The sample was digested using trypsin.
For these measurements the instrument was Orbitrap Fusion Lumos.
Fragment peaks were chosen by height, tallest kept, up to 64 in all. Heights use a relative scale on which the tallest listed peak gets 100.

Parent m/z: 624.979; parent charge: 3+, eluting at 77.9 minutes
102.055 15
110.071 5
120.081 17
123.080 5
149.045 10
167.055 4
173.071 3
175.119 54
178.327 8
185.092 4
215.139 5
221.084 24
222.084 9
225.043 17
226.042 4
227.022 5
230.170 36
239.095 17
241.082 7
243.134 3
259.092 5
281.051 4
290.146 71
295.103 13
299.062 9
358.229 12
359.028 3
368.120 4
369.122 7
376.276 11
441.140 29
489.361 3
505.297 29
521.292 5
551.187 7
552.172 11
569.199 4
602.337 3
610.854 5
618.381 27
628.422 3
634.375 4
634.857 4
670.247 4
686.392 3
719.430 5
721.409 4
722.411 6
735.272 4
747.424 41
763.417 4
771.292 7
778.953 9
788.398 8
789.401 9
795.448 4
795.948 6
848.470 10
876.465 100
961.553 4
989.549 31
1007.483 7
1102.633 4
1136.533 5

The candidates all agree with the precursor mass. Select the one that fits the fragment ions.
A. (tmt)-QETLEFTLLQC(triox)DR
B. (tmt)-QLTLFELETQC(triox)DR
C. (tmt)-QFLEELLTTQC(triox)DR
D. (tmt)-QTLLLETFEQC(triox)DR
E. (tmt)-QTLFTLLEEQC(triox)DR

Chosen: C ((tmt)-QFLEELLTTQC(triox)DR). Matching b and y ions: 5 for A, 7 for B, 13 for C, 5 for D and 6 for E.

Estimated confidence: 90%
Peak identities:
* 175.119 = y1+
* 290.146 = y2+
* 441.140 = y3+
* 569.199 = y4+
* 670.247 = y5+
* 771.292 = y6+
* 358.229 = b1+
* 505.297 = b2+
* 618.381 = b3+
* 747.424 = b4+
* 876.465 = b5+
* 989.549 = b6+
* 1102.633 = b7+
* 551.187 = y4-H2O+
* 552.172 = y4-NH3+
* 719.430 = a4+
* 848.470 = a5+
* 961.553 = a6+
* 215.139 = internal LT
* 241.082 = internal EE-H2O
* 243.134 = internal LE
* 259.092 = internal EE
* 102.055 = imm E
* 120.081 = imm F
* 230.170 = intact tag